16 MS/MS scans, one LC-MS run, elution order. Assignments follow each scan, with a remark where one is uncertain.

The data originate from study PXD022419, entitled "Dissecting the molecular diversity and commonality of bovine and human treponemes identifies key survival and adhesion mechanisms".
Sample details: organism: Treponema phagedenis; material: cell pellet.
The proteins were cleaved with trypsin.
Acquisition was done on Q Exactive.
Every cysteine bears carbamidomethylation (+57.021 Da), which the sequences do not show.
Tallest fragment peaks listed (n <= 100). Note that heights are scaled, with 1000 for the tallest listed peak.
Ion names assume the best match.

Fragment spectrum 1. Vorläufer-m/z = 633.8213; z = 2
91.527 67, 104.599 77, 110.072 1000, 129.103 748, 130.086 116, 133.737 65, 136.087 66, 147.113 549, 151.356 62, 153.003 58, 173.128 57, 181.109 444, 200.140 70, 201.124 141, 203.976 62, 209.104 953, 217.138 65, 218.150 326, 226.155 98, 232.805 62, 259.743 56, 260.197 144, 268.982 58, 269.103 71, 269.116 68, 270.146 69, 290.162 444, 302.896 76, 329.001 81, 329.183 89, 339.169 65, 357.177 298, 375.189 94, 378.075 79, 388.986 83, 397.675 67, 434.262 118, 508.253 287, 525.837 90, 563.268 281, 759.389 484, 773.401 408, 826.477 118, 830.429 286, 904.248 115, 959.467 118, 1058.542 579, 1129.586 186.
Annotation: 110.07: immonium H | 129.10: y1-H2O | 130.09: y1-NH3 | 147.11: y1 | 181.11: a2 | 200.14: y2-H2O | 201.12: y2-NH3 | 209.10: b2 | 218.15: y2 | 290.16: b3-H2O | 329.18: y3-H2O | 508.25: b5 | 563.27: y5 | 759.39: y7 | 773.40: b8-H2O | 830.43: y8 | 959.47: y9 | 1058.54: y10 | 1129.59: y11
Peptide call: HAVEAPVSEEAK
Conf.: confident

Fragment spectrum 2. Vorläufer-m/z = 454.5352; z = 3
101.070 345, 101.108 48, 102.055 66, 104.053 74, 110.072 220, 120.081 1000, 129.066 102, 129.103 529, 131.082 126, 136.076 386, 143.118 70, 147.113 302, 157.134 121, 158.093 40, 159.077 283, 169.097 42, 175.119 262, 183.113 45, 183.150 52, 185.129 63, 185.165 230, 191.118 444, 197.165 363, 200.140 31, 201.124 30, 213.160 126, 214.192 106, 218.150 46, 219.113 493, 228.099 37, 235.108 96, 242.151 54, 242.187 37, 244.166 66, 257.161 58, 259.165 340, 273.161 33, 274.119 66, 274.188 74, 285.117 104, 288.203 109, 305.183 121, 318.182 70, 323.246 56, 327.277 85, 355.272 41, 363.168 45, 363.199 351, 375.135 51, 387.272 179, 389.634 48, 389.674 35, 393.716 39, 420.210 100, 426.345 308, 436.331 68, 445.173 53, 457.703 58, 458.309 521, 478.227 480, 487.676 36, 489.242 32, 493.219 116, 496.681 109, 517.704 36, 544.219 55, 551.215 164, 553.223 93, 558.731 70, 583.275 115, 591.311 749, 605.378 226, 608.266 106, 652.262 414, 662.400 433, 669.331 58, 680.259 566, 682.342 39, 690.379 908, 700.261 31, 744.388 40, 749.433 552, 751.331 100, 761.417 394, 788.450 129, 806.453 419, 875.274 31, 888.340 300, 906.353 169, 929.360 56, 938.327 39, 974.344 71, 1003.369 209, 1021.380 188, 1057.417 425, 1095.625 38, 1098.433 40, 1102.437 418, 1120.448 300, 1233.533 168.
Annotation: 101.07: a2 | 101.11: immonium K | 129.07: b2 | 129.10: y1-H2O | 136.08: immonium Y | 147.11: y1 | 200.14: y2-H2O | 201.12: y2-NH3 | 218.15: y2 | 242.15: b3 | 305.18: y3 | 420.21: y4 | 583.28: y5 | 608.27: y11-H2O^2 | 652.26: a7 | 680.26: b7 | 682.34: y6 | 888.34: y8-H2O | 906.35: y8 | 1003.37: y9-H2O | 1021.38: y9 | 1057.42: b10 | 1102.44: y10-H2O | 1120.45: y10 | 1233.53: y11
Peptide call: GAIVDGEVYDSAK + a calcium ion in place of two protons (+37.947 Da) (site open)
Conf.: probable

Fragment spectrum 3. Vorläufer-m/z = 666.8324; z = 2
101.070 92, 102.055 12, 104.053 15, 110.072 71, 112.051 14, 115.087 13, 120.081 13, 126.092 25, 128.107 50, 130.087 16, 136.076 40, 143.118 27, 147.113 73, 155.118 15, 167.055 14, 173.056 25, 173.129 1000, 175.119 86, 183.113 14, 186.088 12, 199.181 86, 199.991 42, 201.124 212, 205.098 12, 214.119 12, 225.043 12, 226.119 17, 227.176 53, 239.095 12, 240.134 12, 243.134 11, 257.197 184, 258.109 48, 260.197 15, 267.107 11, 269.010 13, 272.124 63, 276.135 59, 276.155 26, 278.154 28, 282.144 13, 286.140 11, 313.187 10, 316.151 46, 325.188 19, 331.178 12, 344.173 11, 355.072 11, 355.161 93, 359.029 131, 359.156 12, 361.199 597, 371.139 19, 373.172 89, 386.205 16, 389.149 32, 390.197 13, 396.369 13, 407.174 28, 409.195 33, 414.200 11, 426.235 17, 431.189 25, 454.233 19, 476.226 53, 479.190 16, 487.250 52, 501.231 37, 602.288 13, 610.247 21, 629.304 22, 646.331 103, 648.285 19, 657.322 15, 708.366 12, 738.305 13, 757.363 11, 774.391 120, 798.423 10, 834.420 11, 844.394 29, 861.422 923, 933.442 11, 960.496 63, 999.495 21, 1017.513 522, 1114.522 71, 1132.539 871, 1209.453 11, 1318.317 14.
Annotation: 101.07: immonium Q | 126.09: immonium K(ac)-NH3 | 143.12: immonium K(ac) | 173.06: internal DG | 173.13: a2 | 175.12: y1 | 183.11: b2-H2O | 201.12: b2 | 272.12: internal VDG | 286.14: internal K[+42.0106]D | 316.15: b3 | 344.17: y2-NH3 | 355.16: b4-H2O | 359.16: internal DGVS | 361.20: y2 | 373.17: b4 | 386.21: internal SQK[+42.0106] | 414.20: internal QK[+42.0106]D | 454.23: b5-H2O | 476.23: y3 | 501.23: internal SQK[+42.0106]D | 629.30: y4-NH3 | 646.33: y4 | 757.36: y5-NH3 | 774.39: y5 | 844.39: y6-NH3 | 861.42: y6 | 960.50: y7 | 999.50: y8-H2O | 1017.51: y8 | 1114.52: y9-H2O | 1132.54: y9
Peptide call: TVDGVSQK[+42.0106]DWR
Conf.: probable

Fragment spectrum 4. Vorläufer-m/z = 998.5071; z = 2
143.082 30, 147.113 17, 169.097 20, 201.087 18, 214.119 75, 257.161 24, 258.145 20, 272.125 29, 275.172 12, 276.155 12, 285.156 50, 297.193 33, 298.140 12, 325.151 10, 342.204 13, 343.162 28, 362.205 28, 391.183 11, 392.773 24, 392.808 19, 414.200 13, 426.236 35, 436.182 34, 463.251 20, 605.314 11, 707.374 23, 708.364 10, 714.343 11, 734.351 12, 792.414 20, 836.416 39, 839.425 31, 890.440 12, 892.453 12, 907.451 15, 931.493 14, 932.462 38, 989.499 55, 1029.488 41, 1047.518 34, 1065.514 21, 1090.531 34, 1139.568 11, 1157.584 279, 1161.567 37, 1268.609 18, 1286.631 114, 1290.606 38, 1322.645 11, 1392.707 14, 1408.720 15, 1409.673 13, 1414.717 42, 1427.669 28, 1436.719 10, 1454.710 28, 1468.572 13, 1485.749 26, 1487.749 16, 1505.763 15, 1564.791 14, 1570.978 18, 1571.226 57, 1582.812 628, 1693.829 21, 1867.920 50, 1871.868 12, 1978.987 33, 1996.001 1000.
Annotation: -
Peptide call: no reliable match

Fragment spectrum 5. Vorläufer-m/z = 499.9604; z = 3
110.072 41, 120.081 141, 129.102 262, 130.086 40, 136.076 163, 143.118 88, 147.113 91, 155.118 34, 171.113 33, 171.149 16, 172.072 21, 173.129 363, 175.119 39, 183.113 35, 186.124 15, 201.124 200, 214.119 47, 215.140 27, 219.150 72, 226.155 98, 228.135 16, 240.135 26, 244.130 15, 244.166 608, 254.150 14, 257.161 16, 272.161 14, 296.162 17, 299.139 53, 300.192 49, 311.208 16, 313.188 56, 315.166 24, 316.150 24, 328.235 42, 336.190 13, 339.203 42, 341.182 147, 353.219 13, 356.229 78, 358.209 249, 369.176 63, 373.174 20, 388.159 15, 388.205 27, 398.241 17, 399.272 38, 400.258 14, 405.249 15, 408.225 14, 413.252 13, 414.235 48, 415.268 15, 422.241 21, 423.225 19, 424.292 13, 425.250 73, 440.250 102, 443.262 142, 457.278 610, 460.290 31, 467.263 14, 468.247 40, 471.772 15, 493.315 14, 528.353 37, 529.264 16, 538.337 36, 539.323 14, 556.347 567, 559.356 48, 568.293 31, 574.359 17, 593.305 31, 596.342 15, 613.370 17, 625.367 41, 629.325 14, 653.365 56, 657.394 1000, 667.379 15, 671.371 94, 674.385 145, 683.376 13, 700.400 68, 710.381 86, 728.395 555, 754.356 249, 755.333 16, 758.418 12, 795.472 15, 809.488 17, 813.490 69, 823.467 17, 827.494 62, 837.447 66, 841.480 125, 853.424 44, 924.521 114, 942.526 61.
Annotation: 129.10: y1-H2O | 130.09: y1-NH3 | 147.11: y1 | 201.12: a2 | 226.16: y2-H2O | 244.17: y2 | 316.15: b3 | 341.18: y3-NH3 | 358.21: y3 | 440.25: y4-NH3 | 457.28: y4
Peptide call: DISELIGRRVNPK via the M+1 peak
Conf.: confident

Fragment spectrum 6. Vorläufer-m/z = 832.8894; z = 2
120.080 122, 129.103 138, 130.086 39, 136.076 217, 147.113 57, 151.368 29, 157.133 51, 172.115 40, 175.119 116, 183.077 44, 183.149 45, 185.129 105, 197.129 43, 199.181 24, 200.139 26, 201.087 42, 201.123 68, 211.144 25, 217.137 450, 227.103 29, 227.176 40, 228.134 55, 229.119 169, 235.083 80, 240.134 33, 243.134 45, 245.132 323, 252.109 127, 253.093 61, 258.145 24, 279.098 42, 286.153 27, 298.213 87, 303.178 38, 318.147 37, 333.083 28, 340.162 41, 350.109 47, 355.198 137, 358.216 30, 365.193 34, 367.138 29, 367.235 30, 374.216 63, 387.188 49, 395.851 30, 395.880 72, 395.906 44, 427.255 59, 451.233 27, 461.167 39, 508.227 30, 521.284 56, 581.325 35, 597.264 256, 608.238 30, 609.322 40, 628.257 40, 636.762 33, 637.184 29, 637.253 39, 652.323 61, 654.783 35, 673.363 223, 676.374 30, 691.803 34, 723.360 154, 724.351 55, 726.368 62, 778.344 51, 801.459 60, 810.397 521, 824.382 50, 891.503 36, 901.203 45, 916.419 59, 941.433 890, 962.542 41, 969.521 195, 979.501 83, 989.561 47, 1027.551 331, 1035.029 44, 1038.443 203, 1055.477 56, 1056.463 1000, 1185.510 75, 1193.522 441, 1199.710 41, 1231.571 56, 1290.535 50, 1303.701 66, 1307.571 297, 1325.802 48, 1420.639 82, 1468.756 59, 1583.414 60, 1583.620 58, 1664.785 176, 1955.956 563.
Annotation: 120.08: immonium F | 175.12: y1 | 199.18: internal II-CO | 200.14: internal IN-CO | 217.14: a2 | 227.18: internal II | 228.13: internal IN | 245.13: b2 | 252.11: internal NH | 253.09: internal HN[+0.9840] | 286.15: y2-NH3 | 303.18: y2 | 358.22: b3 | 365.19: internal INH | 367.14: internal NHN[+0.9840] | 374.22: y3 | 521.28: y4 | 581.33: a5 | 597.26: y10^2 | 609.32: b5 | 652.32: y5 | 723.36: y6 | 724.35: b6 | 810.40: y7 | 824.38: prec-NH3^2 | 941.43: y8 | 1038.44: y9-H2O | 1056.46: y9 | 1193.52: y10 | 1290.54: y11-NH3 | 1307.57: y11 | 1420.64: y12
Peptide call: MIINHN[+0.9840]MSAMFAQR
Conf.: confident

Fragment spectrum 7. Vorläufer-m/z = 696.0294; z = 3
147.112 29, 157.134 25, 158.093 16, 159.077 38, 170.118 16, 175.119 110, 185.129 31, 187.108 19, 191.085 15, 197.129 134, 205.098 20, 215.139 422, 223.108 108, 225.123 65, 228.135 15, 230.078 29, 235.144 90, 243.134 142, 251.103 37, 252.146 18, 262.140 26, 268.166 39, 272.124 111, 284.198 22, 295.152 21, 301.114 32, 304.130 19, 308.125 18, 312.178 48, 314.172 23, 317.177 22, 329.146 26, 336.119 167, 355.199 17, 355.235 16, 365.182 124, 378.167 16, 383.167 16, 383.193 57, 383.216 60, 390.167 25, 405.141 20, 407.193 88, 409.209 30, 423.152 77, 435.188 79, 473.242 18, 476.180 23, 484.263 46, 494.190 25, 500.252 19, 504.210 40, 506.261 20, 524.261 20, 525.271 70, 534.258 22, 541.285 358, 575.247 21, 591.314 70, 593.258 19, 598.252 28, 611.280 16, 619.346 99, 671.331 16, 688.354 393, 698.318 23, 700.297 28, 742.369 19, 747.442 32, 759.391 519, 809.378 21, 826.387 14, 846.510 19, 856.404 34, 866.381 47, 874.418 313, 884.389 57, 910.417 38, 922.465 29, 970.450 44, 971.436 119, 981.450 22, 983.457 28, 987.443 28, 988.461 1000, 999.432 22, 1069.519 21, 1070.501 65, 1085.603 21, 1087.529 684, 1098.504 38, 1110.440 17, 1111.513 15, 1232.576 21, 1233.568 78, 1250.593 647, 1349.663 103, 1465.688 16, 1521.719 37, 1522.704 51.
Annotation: 147.11: y1 | 159.08: b2 | 262.14: y2 | 383.17: b4 | 409.21: y3 | 611.28: b6 | 619.35: y5 | 698.32: b7 | 747.44: y6 | 846.51: y7 | 866.38: b8-H2O | 884.39: b8 | 983.46: b9 | 1085.60: y9-NH3 | 1111.51: b10
Peptide call: SASHIDSWVQQVKPIFDK via the M+1 peak
Conf.: likely

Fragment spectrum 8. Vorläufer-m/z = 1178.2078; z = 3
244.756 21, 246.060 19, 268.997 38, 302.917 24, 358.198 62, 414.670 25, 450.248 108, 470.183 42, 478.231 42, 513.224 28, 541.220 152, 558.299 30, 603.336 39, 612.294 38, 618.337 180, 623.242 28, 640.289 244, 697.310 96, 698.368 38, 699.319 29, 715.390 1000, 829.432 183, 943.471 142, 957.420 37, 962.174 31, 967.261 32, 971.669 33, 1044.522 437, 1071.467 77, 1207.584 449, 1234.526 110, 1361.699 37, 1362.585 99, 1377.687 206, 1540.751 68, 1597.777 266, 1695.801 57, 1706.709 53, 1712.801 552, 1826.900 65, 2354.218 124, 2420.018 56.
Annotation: 358.20: y7^2 | 450.25: y4 | 470.18: b4 | 513.22: a5 | 541.22: b5 | 612.29: a6 | 618.34: y6 | 640.29: b6 | 697.31: b7 | 698.37: y7-NH3 | 715.39: y7 | 829.43: y8 | 943.47: y9 | 957.42: b9 | 1044.52: y10 | 1071.47: b10 | 1207.58: y11 | 1234.53: b11 | 1362.59: b12 | 1377.69: y13 | 1540.75: y14 | 1597.78: y15 | 1706.71: b15 | 1712.80: y16
Peptide call: ACTHAVGPYNYQNTEIN[+0.9840]GYGLYTNNPPAGAFR via the M+1 peak
Conf.: probable

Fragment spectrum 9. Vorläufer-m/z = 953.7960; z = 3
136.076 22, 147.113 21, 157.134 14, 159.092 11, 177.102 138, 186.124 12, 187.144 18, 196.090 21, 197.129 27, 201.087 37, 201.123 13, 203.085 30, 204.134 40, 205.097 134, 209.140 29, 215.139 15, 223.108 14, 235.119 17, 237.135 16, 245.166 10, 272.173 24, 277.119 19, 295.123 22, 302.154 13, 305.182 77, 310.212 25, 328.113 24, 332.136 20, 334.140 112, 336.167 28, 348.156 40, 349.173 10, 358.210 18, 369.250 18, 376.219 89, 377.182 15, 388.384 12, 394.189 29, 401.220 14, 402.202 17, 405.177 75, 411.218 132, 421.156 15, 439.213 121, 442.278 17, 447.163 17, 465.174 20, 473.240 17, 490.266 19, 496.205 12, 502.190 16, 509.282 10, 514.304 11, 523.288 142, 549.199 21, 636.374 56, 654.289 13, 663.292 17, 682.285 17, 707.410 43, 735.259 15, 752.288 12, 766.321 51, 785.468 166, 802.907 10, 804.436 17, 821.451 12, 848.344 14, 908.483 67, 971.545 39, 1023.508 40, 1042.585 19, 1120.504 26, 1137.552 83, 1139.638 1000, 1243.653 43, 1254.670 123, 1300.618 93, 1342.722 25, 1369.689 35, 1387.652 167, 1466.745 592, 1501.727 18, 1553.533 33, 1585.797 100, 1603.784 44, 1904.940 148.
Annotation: 136.08: immonium Y | 147.11: y1 | 187.14: a2 | 197.13: b2-H2O | 215.14: b2 | 310.21: b3-H2O | 349.17: y3 | 804.44: y8 | 1243.65: y12
Peptide call: ITLAEYTCPYCN[+0.9840]KPINDLSAALSDK via the M+1 peak
Conf.: unlikely
Runners-up: ITLAEYTCPYCNKPINDLSAALSDK via the M+2 peak [unlikely]
A deamidated peptide is hard to tell from a heavier isotope of the unmodified one.

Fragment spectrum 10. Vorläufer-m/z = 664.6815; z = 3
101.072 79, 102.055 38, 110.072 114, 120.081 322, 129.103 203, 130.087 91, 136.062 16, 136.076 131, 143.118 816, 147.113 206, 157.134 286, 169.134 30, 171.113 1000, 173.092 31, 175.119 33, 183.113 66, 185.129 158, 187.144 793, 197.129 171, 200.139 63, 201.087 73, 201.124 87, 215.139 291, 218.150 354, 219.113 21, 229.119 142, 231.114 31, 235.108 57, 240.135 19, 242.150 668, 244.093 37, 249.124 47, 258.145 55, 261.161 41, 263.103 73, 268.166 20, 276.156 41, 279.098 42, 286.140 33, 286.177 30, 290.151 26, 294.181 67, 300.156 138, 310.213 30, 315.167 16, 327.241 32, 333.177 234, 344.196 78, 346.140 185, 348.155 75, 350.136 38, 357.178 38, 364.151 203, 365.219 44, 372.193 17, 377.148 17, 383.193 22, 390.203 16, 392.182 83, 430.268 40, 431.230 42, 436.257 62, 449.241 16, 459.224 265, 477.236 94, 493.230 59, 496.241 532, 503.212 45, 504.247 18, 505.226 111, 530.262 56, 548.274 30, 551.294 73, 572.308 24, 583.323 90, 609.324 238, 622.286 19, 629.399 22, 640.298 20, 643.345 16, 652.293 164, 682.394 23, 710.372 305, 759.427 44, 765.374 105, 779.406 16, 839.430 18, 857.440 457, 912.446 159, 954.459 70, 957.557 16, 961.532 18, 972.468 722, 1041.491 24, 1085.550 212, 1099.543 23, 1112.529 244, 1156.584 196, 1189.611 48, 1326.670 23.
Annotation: 102.06: immonium E | 110.07: immonium H | 120.08: immonium F | 129.10: y1-H2O | 130.09: y1-NH3 | 147.11: y1 | 183.11: y3^2 | 201.12: a2 | 229.12: b2 | 294.18: y2 | 365.22: y3 | 390.20: b7^2 | 436.26: y4 | 583.32: y5 | 682.39: y6 | 779.41: b7 | 1099.54: y10 | 1326.67: y12
Peptide call: IDISVHNLSENSVFAAFK via the M+1 peak
Conf.: probable

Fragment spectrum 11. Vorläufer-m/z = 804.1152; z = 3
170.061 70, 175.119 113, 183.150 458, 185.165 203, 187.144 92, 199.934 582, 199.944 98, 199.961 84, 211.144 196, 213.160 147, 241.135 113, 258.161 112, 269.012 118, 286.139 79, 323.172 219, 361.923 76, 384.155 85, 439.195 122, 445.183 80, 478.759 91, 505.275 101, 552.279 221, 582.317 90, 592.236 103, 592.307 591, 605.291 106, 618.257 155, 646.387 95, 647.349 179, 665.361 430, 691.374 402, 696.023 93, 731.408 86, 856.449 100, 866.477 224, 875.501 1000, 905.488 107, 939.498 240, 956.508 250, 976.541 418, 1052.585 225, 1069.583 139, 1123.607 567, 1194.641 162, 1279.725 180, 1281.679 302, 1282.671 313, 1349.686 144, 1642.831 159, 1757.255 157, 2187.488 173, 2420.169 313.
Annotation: 175.12: y1 | 183.15: internal IP-CO | 185.17: internal LV-CO | 211.14: internal IP | 213.16: internal LV | 439.20: b4 | 505.28: y5 | 552.28: b5 | 592.31: y6 | 647.35: b6-H2O | 665.36: b6 | 691.37: y7 | 875.50: b8 | 976.54: y10 | 1123.61: y11 | 1194.64: y12 | 1281.68: y13 | 1282.67: y13 iso1
Peptide call: AEHTIIPIPGVSAFTALVSVSGSR via the M+1 peak
Conf.: confident

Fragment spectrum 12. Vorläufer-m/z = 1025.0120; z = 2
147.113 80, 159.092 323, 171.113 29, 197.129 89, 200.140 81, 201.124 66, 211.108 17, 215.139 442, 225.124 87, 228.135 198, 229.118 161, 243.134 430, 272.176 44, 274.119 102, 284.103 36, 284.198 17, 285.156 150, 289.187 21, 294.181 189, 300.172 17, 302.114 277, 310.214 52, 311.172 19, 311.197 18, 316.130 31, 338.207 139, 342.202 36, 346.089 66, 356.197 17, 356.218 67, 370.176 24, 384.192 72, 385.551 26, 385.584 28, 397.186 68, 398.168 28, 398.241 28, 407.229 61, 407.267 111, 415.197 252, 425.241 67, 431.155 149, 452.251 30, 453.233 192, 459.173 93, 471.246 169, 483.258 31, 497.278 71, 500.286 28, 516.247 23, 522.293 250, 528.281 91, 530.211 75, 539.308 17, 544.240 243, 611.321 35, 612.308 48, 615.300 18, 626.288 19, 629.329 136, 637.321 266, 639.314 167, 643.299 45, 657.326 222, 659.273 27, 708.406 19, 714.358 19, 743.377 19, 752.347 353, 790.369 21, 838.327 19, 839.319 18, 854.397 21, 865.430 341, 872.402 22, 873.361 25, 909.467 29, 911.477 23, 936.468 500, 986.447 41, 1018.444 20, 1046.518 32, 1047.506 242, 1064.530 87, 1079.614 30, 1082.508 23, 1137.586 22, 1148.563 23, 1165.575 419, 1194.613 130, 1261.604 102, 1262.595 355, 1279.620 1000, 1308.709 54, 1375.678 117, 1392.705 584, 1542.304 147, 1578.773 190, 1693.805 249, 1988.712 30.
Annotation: -
Peptide call: unknown

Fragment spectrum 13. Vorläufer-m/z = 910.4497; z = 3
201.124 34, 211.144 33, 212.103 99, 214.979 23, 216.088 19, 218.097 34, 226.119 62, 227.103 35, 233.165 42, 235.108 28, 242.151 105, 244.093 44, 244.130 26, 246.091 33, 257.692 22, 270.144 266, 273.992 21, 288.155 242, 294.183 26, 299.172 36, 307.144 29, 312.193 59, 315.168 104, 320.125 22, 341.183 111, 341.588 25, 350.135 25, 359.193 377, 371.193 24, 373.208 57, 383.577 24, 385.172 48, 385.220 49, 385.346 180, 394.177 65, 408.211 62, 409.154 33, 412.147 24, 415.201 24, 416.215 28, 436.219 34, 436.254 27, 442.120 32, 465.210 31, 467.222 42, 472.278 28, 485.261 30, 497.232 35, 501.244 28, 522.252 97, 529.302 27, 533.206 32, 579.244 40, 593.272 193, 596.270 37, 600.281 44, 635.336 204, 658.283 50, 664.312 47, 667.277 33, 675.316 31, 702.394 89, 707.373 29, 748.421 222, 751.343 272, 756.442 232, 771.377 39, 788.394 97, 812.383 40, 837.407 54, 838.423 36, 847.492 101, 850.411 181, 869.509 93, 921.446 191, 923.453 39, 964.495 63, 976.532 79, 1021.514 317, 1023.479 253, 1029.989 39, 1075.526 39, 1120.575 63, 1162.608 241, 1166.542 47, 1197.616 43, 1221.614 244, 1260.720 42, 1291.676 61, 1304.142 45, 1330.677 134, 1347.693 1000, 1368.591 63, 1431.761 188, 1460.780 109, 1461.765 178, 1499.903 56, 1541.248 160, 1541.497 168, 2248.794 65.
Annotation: 350.14: b3 | 385.22: y3 | 702.39: y6 | 707.37: y13-H2O^2 | 964.50: y8 | 1021.51: y9 | 1120.58: y10 | 1221.61: y11 | 1431.76: y13
Peptide call: AN[+0.9840]YTENWFLGTPLTVGFDFGITHK
Conf.: likely
Runners-up: ANYTEN[+0.9840]WFLGTPLTVGFDFGITHK [unlikely]

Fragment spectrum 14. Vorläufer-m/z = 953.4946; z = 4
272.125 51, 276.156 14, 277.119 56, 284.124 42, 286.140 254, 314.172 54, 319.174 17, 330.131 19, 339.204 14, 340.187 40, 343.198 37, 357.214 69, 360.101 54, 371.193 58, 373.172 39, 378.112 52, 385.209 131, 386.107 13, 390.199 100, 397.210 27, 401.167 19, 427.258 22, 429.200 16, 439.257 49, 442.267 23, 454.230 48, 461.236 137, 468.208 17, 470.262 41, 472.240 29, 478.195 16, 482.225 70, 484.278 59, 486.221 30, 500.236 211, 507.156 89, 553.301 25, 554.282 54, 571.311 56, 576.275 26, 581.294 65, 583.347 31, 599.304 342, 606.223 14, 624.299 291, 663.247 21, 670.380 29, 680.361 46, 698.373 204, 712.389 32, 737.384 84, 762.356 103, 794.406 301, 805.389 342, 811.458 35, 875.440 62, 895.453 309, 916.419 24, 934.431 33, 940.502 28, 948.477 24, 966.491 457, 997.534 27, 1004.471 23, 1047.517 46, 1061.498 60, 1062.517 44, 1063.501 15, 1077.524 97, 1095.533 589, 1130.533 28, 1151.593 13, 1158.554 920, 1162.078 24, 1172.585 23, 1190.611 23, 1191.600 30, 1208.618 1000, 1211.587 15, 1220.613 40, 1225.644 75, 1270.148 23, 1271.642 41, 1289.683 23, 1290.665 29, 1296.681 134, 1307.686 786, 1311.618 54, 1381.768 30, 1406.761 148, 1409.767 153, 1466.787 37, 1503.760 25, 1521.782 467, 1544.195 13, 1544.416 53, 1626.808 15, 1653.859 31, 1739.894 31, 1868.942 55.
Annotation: 284.12: internal PGE | 319.17: y3 | 373.17: y6-NH3^2 | 397.21: internal IPGE | 429.20: internal ELDA | 442.27: a4 | 470.26: b4 | 576.28: y5 | 583.35: b5 | 762.36: y6 | 875.44: y7 | 997.53: b8 | 1004.47: y8 | 1061.50: y9 | 1158.55: y10 | 1162.08: b20-H2O^2 | 1172.59: y20^2 | 1208.62: b10-NH3 | 1220.61: b21^2 | 1225.64: b10 | 1270.15: b22^2 | 1271.64: y11 | 1296.68: b11 | 1381.77: a12 | 1409.77: b12 | 1466.79: b13 | 1626.81: b14 | 1653.86: y15 | 1739.89: b15 | 1868.94: b16
Peptide call: IENIIREELDAIGCLECKPSVVIPGELWQESGR via the M+1 peak
Conf.: probable

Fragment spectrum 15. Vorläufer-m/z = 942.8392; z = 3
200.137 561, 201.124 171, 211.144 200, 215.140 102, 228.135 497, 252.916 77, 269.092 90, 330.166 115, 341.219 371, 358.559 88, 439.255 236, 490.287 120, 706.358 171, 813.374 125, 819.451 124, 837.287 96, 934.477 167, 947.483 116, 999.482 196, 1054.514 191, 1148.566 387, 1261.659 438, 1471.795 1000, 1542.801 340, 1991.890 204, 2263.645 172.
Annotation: -
Peptide call: unassigned

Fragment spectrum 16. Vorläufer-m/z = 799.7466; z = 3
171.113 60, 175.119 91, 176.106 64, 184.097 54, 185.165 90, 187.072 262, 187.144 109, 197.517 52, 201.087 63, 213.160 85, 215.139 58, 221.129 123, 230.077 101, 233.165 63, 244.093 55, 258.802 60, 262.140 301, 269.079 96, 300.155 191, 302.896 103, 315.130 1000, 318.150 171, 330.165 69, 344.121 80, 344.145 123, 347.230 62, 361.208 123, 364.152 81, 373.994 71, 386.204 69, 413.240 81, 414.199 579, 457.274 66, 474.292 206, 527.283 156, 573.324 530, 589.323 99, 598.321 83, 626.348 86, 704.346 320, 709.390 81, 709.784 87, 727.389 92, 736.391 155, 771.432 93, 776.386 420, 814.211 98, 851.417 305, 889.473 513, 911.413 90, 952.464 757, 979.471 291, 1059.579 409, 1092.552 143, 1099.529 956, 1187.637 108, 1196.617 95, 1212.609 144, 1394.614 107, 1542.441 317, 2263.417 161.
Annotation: 185.17: internal VI-CO | 187.07: b2 | 187.14: internal TL-CO | 213.16: internal VI | 215.14: internal TL | 262.14: y2 | 315.13: b3 | 330.17: internal TLD | 344.15: internal DDL | 361.21: y3 | 364.15: internal TFD | 386.20: a4 | 414.20: b4 | 474.29: y4 | 527.28: b5 | 589.32: y5 | 626.35: b6 | 704.35: y6 | 709.39: b7-H2O | 851.42: y7 | 952.46: y8 | 1099.53: y9 | 1212.61: y10
Peptide call: DAQVIVTLDSAAIFTFDDLVDK via the M+1 peak
Conf.: confident